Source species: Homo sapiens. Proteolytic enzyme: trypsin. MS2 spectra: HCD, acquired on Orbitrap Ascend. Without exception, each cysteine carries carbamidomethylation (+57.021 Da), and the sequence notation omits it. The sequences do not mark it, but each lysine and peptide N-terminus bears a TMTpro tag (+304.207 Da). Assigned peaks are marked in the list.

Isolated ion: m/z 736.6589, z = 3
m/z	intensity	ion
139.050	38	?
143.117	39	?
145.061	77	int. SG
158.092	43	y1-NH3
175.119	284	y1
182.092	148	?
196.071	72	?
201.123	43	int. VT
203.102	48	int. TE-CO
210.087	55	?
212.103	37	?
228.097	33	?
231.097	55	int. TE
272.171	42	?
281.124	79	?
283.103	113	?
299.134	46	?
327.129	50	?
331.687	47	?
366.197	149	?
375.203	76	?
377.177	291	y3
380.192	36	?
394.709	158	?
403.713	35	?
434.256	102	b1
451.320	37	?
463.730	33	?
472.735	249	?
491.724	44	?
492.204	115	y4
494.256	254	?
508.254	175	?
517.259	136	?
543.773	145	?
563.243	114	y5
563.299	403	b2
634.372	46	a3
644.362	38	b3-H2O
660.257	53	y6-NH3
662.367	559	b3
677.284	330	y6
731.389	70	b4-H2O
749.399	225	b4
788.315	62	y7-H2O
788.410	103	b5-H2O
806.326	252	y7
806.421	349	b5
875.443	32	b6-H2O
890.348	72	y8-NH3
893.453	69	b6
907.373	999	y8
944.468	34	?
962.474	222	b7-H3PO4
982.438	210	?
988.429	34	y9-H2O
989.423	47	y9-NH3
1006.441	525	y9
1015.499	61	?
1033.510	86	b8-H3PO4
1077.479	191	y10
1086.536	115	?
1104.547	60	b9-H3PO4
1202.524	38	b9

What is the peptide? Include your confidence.
EEVSGSS[+79.9663]AAVTENADSDR
Reliability: highly likely, 95%

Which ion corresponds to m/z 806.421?
What appears at m/z 806.421 is b5, namely the first 5 residues (EEVSG), charge 1+.